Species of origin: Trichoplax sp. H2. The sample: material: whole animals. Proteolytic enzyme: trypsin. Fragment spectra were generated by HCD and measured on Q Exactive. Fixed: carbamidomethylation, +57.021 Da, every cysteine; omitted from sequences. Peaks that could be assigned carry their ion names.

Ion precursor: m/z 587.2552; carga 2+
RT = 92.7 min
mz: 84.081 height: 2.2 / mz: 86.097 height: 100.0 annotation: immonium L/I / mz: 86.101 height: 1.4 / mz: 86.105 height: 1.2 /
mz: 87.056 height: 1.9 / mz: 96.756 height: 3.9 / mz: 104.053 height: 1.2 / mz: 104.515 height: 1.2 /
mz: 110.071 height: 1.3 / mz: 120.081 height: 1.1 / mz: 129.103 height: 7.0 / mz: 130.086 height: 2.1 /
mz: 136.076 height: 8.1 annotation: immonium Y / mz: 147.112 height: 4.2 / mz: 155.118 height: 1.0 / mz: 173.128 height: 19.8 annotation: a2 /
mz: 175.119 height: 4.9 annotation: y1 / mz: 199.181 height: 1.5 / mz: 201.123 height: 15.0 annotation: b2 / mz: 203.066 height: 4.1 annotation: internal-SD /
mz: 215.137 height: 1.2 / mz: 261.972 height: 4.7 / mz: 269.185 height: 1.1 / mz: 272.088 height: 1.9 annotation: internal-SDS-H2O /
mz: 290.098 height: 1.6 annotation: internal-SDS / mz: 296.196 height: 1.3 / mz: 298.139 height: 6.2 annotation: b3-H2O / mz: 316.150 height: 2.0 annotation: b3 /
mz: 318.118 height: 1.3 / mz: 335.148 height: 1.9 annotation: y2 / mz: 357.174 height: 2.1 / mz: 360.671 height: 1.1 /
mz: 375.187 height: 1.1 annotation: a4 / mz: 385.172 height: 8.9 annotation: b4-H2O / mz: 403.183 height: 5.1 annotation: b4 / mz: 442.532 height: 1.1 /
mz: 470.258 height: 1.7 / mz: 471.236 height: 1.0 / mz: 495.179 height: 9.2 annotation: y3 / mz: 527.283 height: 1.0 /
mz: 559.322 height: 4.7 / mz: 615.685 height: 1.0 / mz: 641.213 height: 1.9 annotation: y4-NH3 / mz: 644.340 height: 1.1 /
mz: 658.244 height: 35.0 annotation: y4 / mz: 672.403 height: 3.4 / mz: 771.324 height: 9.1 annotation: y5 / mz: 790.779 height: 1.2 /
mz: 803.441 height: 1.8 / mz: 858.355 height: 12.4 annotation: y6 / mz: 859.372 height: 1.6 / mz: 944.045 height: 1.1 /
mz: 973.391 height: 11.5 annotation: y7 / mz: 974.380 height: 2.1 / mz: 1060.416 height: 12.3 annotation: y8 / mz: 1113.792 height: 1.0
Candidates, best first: {"ISDSIYCCR": "confident, 99%"}
Modifications: only the fixed ones
Calculated monoisotopic mass: 1172.4954 Da
Error: +0.4 ppm
Backbone bonds with an ion: 8 of 8
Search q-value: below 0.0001
Protein: Proteasome subunit beta (TRIADDRAFT_37861, B3RZQ4)
Location: 66-74
Order not fixed by the main ion series: none